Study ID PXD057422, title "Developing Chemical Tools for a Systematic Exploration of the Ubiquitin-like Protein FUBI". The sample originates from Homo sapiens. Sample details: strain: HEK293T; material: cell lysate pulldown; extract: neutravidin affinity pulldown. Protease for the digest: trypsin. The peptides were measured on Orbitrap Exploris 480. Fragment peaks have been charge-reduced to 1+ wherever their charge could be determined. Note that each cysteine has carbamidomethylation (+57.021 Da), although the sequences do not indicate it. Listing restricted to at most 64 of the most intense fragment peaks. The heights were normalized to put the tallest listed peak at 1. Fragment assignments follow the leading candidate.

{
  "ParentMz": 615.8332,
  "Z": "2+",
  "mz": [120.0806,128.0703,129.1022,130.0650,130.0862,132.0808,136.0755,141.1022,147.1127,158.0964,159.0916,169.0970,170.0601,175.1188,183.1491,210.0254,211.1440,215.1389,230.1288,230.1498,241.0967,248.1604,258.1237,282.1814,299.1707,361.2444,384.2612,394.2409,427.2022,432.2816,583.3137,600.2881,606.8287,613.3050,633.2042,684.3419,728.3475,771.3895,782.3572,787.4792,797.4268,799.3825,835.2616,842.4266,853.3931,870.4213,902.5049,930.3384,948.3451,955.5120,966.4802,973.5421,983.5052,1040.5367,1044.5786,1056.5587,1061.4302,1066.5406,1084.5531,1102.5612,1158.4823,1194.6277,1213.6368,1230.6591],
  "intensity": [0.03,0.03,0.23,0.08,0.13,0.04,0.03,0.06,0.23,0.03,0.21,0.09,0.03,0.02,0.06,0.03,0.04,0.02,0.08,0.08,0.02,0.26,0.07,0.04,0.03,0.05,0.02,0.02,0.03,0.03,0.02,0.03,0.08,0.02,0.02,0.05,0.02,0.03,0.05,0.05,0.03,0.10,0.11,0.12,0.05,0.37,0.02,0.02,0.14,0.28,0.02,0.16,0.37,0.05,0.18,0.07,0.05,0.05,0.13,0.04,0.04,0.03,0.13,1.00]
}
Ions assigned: y1-18 (129.1022); y1-17 (130.0862); y1 (147.1127); imm(W) (159.0916); int(LT) (215.1389); a2 (230.1288); y2-18 (230.1498); y2 (248.1604); b2 (258.1237); y3 (361.2444); y7^2+ (394.2409); b8-17^2+ (427.2022); y4 (432.2816); b5 (600.2881); prec-18^2+ (606.8287); b6 (728.3475); a7 (771.3895); b7-17 (782.3572); y7 (787.4792); b7 (799.3825); a8 (842.4266); b8-17 (853.3931); b8 (870.4213); y8 (902.5049); a9 (955.5120); b9-17 (966.4802); y9 (973.5421); b9 (983.5052); y10 (1044.5786); a10 (1056.5587); b10-18 (1066.5406); b10 (1084.5531); prec (1230.6591)
Likeliest peptide: WAADRQAALTK
How sure: confident
Modified residues: none | Formula: C54H87N17O16 | Theoretical neutral mass: 1229.6517 Da | Share of listed intensity explained: 77% | Backbone bonds with an ion: 10 of 10 | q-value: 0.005 | Protein match: Methylcrotonoyl-CoA carboxylase subunit alpha, mitochondrial (MCCC1, Q96RQ3) | Taxon: Homo sapiens | Measured neutral mass: 1229.652 Da | Specificity: one end was not made by the enzyme